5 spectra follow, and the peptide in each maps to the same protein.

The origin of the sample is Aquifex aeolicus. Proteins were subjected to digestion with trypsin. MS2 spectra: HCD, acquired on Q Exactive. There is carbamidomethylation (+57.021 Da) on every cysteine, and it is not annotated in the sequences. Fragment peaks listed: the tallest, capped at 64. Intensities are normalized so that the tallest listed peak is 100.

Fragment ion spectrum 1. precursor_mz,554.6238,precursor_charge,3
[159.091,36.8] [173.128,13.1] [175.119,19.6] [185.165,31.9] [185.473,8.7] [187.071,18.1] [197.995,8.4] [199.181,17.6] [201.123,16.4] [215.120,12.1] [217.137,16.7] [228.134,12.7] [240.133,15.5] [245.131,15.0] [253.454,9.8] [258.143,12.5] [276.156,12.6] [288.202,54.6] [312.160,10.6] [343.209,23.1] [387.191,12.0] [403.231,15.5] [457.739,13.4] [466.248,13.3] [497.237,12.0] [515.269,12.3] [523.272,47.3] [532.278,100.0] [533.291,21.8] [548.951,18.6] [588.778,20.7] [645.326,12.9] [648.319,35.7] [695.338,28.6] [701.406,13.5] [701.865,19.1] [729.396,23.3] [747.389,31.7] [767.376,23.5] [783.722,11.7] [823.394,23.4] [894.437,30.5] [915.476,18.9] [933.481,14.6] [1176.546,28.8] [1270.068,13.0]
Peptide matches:
1. KMLIGGEWVDKEEK (confidence 0.99)
Assignments:
[159.091,36.8] [Imm-W] [173.128,13.1] [?] [175.119,19.6] [?] [185.165,31.9] [?] [185.473,8.7] [?] [187.071,18.1] [?] [197.995,8.4] [?] [199.181,17.6] [?] [201.123,16.4] [?] [215.120,12.1] [?] [217.137,16.7] [?] [228.134,12.7] [internal-IGG] [240.133,15.5] [?] [245.131,15.0] [?] [253.454,9.8] [?] [258.143,12.5] [y2-H2O] [276.156,12.6] [y2] [288.202,54.6] [?] [312.160,10.6] [?] [343.209,23.1] [?] [387.191,12.0] [y3-H2O] [403.231,15.5] [?] [457.739,13.4] [?] [466.248,13.3] [?] [497.237,12.0] [?] [515.269,12.3] [?] [523.272,47.3] [?] [532.278,100.0] [?] [533.291,21.8] [y4] [548.951,18.6] [precursor-NH3^3+] [588.778,20.7] [y10^2+] [645.326,12.9] [y11^2+] [648.319,35.7] [y5] [695.338,28.6] [?] [701.406,13.5] [a7] [701.865,19.1] [y12^2+] [729.396,23.3] [b7] [747.389,31.7] [y6] [767.376,23.5] [y13^2+] [783.722,11.7] [?] [823.394,23.4] [?] [894.437,30.5] [?] [915.476,18.9] [b8] [933.481,14.6] [y7] [1176.546,28.8] [y10] [1270.068,13.0] [?]

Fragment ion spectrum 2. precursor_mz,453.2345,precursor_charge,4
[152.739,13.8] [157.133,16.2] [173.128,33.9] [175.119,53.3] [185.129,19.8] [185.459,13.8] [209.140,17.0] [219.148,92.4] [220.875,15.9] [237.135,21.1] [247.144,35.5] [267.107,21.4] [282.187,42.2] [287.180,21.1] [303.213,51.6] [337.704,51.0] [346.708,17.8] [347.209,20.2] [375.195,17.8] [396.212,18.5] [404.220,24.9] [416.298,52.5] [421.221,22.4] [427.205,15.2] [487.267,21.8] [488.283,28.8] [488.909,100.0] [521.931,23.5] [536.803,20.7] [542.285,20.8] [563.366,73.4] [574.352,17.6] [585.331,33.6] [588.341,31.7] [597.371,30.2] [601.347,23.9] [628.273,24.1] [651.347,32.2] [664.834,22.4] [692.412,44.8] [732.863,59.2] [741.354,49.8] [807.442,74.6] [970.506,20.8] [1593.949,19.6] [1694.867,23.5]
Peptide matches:
1. VFVHEDLYDEFIKR (confidence 0.99)
Assignments:
[152.739,13.8] [?] [157.133,16.2] [?] [173.128,33.9] [?] [175.119,53.3] [y1] [185.129,19.8] [?] [185.459,13.8] [?] [209.140,17.0] [internal-VH-CO] [219.148,92.4] [a2] [220.875,15.9] [?] [237.135,21.1] [internal-VH] [247.144,35.5] [b2] [267.107,21.4] [internal-HE] [282.187,42.2] [y4^2+] [287.180,21.1] [?] [303.213,51.6] [y2] [337.704,51.0] [y5-H2O^2+] [346.708,17.8] [y5^2+] [347.209,20.2] [?] [375.195,17.8] [?] [396.212,18.5] [?] [404.220,24.9] [y6^2+] [416.298,52.5] [y3] [421.221,22.4] [?] [427.205,15.2] [?] [487.267,21.8] [?] [488.283,28.8] [?] [488.909,100.0] [y11^3+] [521.931,23.5] [y12^3+] [536.803,20.7] [?] [542.285,20.8] [?] [563.366,73.4] [y4] [574.352,17.6] [?] [585.331,33.6] [?] [588.341,31.7] [?] [597.371,30.2] [?] [601.347,23.9] [?] [628.273,24.1] [?] [651.347,32.2] [?] [664.834,22.4] [?] [692.412,44.8] [y5] [732.863,59.2] [y11^2+] [741.354,49.8] [?] [807.442,74.6] [y6] [970.506,20.8] [y7] [1593.949,19.6] [?] [1694.867,23.5] [?]

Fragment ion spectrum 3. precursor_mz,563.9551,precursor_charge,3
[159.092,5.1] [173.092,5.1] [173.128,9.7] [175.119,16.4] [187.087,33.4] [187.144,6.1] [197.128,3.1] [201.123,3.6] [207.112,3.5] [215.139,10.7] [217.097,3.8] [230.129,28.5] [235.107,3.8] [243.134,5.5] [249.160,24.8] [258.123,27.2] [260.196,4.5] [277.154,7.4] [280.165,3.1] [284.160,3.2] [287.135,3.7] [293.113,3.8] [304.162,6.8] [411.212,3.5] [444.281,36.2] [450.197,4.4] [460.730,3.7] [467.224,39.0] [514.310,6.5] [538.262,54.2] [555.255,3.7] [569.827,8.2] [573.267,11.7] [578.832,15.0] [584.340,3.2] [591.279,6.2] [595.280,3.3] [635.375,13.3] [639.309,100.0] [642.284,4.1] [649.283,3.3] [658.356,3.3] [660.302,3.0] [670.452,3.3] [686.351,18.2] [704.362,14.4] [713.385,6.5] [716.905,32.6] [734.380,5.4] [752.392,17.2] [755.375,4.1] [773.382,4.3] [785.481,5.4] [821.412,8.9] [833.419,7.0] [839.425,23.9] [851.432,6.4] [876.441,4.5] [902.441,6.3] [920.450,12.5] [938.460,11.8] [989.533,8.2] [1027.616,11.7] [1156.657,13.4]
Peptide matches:
1. EGFKEIFSLTAYER (confidence 0.99)
Assignments:
[159.092,5.1] [?] [173.092,5.1] [internal-TA] [173.128,9.7] [internal-SL-CO] [175.119,16.4] [y1] [187.087,33.4] [?] [187.144,6.1] [internal-LT-CO] [197.128,3.1] [internal-LT-H2O] [201.123,3.6] [internal-SL] [207.112,3.5] [internal-FS-CO] [215.139,10.7] [internal-LT] [217.097,3.8] [internal-FS-H2O] [230.129,28.5] [?] [235.107,3.8] [internal-FS] [243.134,5.5] [internal-EI] [249.160,24.8] [?] [258.123,27.2] [?] [260.196,4.5] [?] [277.154,7.4] [?] [280.165,3.1] [?] [284.160,3.2] [?] [287.135,3.7] [y2-NH3] [293.113,3.8] [internal-YE] [304.162,6.8] [y2] [411.212,3.5] [y7-H2O^2+] [444.281,36.2] [?] [450.197,4.4] [y3-NH3] [460.730,3.7] [b8-H2O^2+] [467.224,39.0] [y3] [514.310,6.5] [?] [538.262,54.2] [y4] [555.255,3.7] [?] [569.827,8.2] [?] [573.267,11.7] [b5-H2O] [578.832,15.0] [?] [584.340,3.2] [?] [591.279,6.2] [b5] [595.280,3.3] [?] [635.375,13.3] [?] [639.309,100.0] [y5] [642.284,4.1] [?] [649.283,3.3] [?] [658.356,3.3] [?] [660.302,3.0] [?] [670.452,3.3] [?] [686.351,18.2] [b6-H2O] [704.362,14.4] [b6] [713.385,6.5] [?] [716.905,32.6] [?] [734.380,5.4] [y6-H2O] [752.392,17.2] [y6] [755.375,4.1] [?] [773.382,4.3] [?] [785.481,5.4] [?] [821.412,8.9] [y7-H2O] [833.419,7.0] [b7-H2O] [839.425,23.9] [y7] [851.432,6.4] [b7] [876.441,4.5] [?] [902.441,6.3] [?] [920.450,12.5] [b8-H2O] [938.460,11.8] [b8] [989.533,8.2] [?] [1027.616,11.7] [?] [1156.657,13.4] [?]
Probable second peptide in the scan: AWYIEGGKDLIPSLK [z=3] - b2 258.12, y2 260.20, y4 444.28, y6 670.45, y7 785.48, y10 1027.62, y11 1156.66

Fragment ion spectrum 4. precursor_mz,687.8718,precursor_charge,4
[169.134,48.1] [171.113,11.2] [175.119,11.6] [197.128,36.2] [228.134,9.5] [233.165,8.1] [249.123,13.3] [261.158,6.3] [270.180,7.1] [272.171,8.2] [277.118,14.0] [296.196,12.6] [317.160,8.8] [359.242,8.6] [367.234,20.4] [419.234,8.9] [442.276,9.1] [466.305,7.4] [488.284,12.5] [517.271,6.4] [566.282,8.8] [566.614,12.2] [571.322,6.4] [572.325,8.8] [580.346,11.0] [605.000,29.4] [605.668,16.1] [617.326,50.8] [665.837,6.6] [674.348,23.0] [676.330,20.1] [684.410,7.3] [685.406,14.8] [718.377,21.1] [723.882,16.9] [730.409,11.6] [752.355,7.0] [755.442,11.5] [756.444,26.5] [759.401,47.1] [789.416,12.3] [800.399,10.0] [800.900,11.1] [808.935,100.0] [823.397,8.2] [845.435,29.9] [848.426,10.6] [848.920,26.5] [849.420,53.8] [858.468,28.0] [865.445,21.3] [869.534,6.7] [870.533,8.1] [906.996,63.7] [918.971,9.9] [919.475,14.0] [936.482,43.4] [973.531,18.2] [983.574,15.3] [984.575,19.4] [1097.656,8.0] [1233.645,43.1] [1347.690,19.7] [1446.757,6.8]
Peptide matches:
1. LFKEEAFAPVVAVNPYKDIEEAIR (confidence 0.99)
Assignments:
[169.134,48.1] [internal-PV-CO] [171.113,11.2] [internal-VA] [175.119,11.6] [y1] [197.128,36.2] [internal-PV] [228.134,9.5] [?] [233.165,8.1] [a2] [249.123,13.3] [?] [261.158,6.3] [b2] [270.180,7.1] [internal-VVA] [272.171,8.2] [?] [277.118,14.0] [?] [296.196,12.6] [internal-PVV] [317.160,8.8] [?] [359.242,8.6] [y3] [367.234,20.4] [internal-APVV] [419.234,8.9] [?] [442.276,9.1] [?] [466.305,7.4] [internal-PVVAV] [488.284,12.5] [y4] [517.271,6.4] [b9^2+] [566.282,8.8] [?] [566.614,12.2] [?] [571.322,6.4] [?] [572.325,8.8] [?] [580.346,11.0] [internal-PVVAVN] [605.000,29.4] [y16^3+] [605.668,16.1] [?] [617.326,50.8] [y5] [665.837,6.6] [y11-NH3^2+] [674.348,23.0] [y11^2+] [676.330,20.1] [?] [684.410,7.3] [?] [685.406,14.8] [?] [718.377,21.1] [b6] [723.882,16.9] [y12^2+] [730.409,11.6] [y6] [752.355,7.0] [?] [755.442,11.5] [?] [756.444,26.5] [?] [759.401,47.1] [y13^2+] [789.416,12.3] [?] [800.399,10.0] [?] [800.900,11.1] [?] [808.935,100.0] [y14^2+] [823.397,8.2] [?] [845.435,29.9] [y7] [848.426,10.6] [b7-NH3] [848.920,26.5] [?] [849.420,53.8] [?] [858.468,28.0] [y15^2+] [865.445,21.3] [b7] [869.534,6.7] [?] [870.533,8.1] [?] [906.996,63.7] [y16^2+] [918.971,9.9] [?] [919.475,14.0] [?] [936.482,43.4] [b8] [973.531,18.2] [y8] [983.574,15.3] [?] [984.575,19.4] [?] [1097.656,8.0] [?] [1233.645,43.1] [y10] [1347.690,19.7] [y11] [1446.757,6.8] [y12]

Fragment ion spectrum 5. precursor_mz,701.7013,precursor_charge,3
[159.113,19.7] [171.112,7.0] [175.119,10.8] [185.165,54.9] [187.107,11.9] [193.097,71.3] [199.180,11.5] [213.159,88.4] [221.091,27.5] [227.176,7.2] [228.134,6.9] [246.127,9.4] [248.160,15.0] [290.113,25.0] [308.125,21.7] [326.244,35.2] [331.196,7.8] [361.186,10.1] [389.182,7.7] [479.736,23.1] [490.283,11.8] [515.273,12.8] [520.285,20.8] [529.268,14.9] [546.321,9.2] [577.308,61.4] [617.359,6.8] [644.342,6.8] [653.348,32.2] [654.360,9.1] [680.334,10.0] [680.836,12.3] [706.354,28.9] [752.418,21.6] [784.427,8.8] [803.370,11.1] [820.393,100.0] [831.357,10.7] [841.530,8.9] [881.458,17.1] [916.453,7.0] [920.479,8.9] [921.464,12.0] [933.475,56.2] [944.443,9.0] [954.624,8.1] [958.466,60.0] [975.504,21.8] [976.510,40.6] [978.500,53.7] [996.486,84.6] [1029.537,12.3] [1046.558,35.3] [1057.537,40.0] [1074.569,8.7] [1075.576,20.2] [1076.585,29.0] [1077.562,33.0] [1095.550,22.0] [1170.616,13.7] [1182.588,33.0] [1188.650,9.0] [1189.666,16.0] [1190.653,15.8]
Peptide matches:
1. CIKEIEAGGVLINEGPTFR (confidence 0.99)
Assignments:
[159.113,19.7] [?] [171.112,7.0] [?] [175.119,10.8] [y1] [185.165,54.9] [?] [187.107,11.9] [?] [193.097,71.3] [b3-NH3^2+] [199.180,11.5] [?] [213.159,88.4] [?] [221.091,27.5] [?] [227.176,7.2] [?] [228.134,6.9] [?] [246.127,9.4] [a2] [248.160,15.0] [?] [290.113,25.0] [?] [308.125,21.7] [?] [326.244,35.2] [internal-VLI] [331.196,7.8] [?] [361.186,10.1] [?] [389.182,7.7] [?] [479.736,23.1] [b9^2+] [490.283,11.8] [?] [515.273,12.8] [y9-NH3^2+] [520.285,20.8] [y4] [529.268,14.9] [b10^2+] [546.321,9.2] [?] [577.308,61.4] [y5] [617.359,6.8] [?] [644.342,6.8] [b5] [653.348,32.2] [?] [654.360,9.1] [?] [680.334,10.0] [?] [680.836,12.3] [?] [706.354,28.9] [y6] [752.418,21.6] [?] [784.427,8.8] [?] [803.370,11.1] [y7-NH3] [820.393,100.0] [y7] [831.357,10.7] [?] [841.530,8.9] [?] [881.458,17.1] [?] [916.453,7.0] [y8-NH3] [920.479,8.9] [?] [921.464,12.0] [?] [933.475,56.2] [y8] [944.443,9.0] [?] [954.624,8.1] [?] [958.466,60.0] [b9] [975.504,21.8] [?] [976.510,40.6] [?] [978.500,53.7] [?] [996.486,84.6] [?] [1029.537,12.3] [y9-NH3] [1046.558,35.3] [y9] [1057.537,40.0] [b10] [1074.569,8.7] [?] [1075.576,20.2] [?] [1076.585,29.0] [?] [1077.562,33.0] [?] [1095.550,22.0] [?] [1170.616,13.7] [b11] [1182.588,33.0] [?] [1188.650,9.0] [?] [1189.666,16.0] [?] [1190.653,15.8] [?]
Probable second peptide in the scan: GYSVDEVYELTK [z=2] - b2 221.09, y2 248.16, b3 308.13, y4 490.28, y5 653.35, y6 752.42, y7 881.46, y8 996.49, y9 1095.55, y10 1182.59

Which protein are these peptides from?
Aldehyde dehydrogenase (aldH1, O66573).

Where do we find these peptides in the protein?
KMLIGGEWVDKEEK (5-18), EGFKEIFSLTAYER (50-63), VFVHEDLYDEFIKR (287-300), LFKEEAFAPVVAVNPYKDIEEAIR (374-397), CIKEIEAGGVLINEGPTFR (421-439).

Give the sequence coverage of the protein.
covered=85; length=476 residues; coverage=18%